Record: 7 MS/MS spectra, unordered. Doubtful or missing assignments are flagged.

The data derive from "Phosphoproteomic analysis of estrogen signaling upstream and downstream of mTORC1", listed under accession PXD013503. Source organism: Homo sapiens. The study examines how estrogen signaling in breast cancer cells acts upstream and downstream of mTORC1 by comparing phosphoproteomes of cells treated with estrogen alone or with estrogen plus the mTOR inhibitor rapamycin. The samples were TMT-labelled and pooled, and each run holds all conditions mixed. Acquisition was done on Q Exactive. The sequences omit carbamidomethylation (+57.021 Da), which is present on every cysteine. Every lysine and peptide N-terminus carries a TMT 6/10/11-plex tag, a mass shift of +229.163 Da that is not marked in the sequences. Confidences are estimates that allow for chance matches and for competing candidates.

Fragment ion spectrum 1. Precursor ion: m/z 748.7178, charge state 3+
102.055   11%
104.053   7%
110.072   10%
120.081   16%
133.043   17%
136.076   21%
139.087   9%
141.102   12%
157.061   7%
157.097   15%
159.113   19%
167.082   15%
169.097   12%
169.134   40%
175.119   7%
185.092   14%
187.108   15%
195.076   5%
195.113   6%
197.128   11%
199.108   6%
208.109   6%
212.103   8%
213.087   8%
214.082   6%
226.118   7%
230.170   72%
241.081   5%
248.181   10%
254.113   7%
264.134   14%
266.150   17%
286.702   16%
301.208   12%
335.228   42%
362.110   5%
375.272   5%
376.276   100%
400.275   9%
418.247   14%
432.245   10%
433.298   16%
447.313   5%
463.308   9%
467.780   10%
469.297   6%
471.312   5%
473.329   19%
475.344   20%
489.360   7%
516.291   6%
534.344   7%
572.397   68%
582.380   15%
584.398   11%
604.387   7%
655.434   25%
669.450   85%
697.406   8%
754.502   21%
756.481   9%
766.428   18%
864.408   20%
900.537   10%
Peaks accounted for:
ion	m/z
y1	376.276
y4	669.450
tag ion	230.170
y3	572.397
y4(2+)	335.228
b6-H3PO4	864.408
y2	475.344
y3(2+)	286.702
b4-H3PO4	582.380
b1	301.208
y7	900.537
y5	756.481
b2	400.275
b5-H3PO4	697.406
b3-H3PO4	469.297
Match: AVS(+79.97)LDS(+79.97)PVSVGSSPPVK
Reliability: almost certain, 98%
Monoisotopic mass: 2243.1257 Da
Cleavages seen: 8 of 16
Taxon: Homo sapiens

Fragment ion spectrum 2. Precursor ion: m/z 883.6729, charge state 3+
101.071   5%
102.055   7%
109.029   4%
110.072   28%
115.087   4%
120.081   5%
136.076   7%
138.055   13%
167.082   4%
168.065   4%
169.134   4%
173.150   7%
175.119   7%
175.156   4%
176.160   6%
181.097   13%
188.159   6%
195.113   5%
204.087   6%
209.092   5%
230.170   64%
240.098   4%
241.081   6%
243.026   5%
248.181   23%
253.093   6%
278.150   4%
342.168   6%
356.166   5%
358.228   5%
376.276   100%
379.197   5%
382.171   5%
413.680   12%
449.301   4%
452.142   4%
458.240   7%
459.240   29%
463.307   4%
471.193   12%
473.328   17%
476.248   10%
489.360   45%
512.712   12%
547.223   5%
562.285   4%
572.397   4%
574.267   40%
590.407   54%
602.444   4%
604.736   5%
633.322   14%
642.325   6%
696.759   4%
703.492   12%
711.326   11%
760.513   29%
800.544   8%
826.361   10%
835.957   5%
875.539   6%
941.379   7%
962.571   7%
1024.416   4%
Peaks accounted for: none made
Match: not identified

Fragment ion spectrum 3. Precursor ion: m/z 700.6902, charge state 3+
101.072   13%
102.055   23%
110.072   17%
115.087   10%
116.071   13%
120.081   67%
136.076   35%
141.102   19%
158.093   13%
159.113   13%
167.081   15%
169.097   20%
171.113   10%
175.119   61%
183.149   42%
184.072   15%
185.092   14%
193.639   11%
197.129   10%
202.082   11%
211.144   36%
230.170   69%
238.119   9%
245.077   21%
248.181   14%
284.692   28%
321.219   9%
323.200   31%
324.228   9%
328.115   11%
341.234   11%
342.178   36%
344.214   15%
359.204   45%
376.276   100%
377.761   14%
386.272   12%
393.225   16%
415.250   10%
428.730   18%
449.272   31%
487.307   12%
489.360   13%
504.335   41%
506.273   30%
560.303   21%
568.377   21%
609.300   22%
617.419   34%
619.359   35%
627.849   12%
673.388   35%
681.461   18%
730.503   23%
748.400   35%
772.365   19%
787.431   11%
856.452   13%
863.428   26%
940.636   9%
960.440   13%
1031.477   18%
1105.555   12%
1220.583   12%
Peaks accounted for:
ion	m/z
tag ion	230.170
imm(F)	120.081
y1	175.119
y3	359.204
y3-NH3	342.178
y5	619.359
y6	748.400
b6-H3PO4(2+)	449.272
y4	506.273
b3-H3PO4(2+)	284.692
y7	863.428
imm(E)	102.055
b3-H3PO4	568.377
y1-NH3	158.093
b1	386.272
b9-H3PO4(2+)	627.849
y9	1105.555
y10	1220.583
b1(2+)	193.639
Match: RLS(+79.97)TIDELDELFPSR
Reliability: highly likely, 95%
Monoisotopic mass: 2099.0503 Da
Cleavages seen: 9 of 14
Taxon: Homo sapiens

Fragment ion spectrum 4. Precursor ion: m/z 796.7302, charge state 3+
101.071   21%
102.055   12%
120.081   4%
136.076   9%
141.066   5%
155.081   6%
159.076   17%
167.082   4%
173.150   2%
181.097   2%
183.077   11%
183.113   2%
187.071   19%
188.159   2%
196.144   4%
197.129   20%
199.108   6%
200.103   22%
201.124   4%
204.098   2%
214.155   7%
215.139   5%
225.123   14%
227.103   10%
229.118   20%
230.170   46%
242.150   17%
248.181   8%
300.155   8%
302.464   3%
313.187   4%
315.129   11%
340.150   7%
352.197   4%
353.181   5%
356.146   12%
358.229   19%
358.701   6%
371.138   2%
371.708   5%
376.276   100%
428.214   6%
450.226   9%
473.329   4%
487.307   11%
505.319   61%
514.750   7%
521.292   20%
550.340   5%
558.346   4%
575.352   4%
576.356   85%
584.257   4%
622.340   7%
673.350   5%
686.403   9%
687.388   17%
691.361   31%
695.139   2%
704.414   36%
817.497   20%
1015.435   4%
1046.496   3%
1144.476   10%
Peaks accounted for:
ion	m/z
y1	376.276
y3	576.356
y2	505.319
tag ion	230.170
y4	704.414
b4-H3PO4	691.361
int. AQ	200.103
imm(Q)	101.071
b2	521.292
int. ID	229.118
y5	817.497
int. DA	187.071
b1	358.229
int. DA-CO	159.076
int. QL	242.150
imm(E)	102.055
int. PEE	356.146
int. DAQ	315.129
y2-H2O	487.307
int. PE	227.103
b7	1144.476
y4-H2O	686.403
imm(Y)	136.076
int. IDA	300.155
b3	622.340
int. QL-CO	214.155
int. IDAQ	428.214
int. PE-CO	199.108
int. ID-CO	201.124
int. AQL	313.187
b6	1015.435
y3-H2O	558.346
int. PEEID	584.257
b7-H3PO4	1046.496
Match: QYTS(+79.97)PEEIDAQLQAEK
Reliability: almost certain, 98%
Monoisotopic mass: 2387.1663 Da
Cleavages seen: 10 of 15
Taxon: Homo sapiens

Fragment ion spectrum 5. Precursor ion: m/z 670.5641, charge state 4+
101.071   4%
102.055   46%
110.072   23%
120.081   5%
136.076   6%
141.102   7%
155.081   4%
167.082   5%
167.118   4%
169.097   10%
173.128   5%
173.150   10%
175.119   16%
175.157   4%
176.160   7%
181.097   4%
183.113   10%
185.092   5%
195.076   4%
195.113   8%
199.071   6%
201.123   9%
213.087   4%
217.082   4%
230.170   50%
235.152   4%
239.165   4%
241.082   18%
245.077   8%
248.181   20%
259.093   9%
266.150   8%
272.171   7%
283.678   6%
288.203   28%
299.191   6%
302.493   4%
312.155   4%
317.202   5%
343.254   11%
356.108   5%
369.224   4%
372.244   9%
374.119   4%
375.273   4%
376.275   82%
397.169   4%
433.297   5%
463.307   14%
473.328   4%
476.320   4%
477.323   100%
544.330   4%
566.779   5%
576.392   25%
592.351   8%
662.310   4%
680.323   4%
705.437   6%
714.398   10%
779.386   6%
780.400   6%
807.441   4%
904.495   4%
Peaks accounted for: none made
Match: unidentified

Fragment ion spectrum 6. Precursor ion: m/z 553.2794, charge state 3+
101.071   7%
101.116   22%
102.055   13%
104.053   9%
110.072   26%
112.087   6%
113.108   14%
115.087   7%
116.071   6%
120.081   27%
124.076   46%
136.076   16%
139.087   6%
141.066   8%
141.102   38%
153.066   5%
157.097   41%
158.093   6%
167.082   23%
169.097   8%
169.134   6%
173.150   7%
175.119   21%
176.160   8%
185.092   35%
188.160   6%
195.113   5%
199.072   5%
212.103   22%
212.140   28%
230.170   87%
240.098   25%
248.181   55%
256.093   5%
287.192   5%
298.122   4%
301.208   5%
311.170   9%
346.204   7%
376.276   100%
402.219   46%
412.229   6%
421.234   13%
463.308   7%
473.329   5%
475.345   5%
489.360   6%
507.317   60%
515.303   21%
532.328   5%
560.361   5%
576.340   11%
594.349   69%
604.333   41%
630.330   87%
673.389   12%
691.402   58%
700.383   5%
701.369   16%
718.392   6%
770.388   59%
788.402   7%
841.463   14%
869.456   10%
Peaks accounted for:
ion	m/z
y1	376.276
tag ion	230.170
b4	630.330
y3	594.349
y2	507.317
b6-H3PO4	770.388
y4	691.402
b2	402.219
int. PS-CO	157.097
int. PS	185.092
int. PS-H2O	167.082
b3	515.303
b5	701.369
y4-H2O	673.389
y3-H2O	576.340
b7-H3PO4	869.456
imm(M)	104.053
y4(2+)	346.204
b1	287.192
Match: GDLDAS(+79.97)VPSMK
Reliability: almost certain, 99%
Monoisotopic mass: 1656.8200 Da
Cleavages seen: 9 of 10
Taxon: Homo sapiens

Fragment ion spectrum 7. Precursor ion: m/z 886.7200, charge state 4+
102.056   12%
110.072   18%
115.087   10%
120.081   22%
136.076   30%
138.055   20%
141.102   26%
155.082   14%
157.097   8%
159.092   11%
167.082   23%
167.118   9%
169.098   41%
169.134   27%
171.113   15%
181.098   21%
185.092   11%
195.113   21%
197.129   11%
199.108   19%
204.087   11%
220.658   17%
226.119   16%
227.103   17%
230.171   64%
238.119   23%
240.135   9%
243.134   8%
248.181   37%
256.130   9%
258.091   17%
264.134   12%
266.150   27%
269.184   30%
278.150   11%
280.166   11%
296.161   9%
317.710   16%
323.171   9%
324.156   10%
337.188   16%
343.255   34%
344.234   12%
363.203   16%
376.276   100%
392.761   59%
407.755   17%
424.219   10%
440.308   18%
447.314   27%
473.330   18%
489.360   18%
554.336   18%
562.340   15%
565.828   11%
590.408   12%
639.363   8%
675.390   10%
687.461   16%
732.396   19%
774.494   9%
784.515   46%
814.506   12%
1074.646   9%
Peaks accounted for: none made
Match: unassigned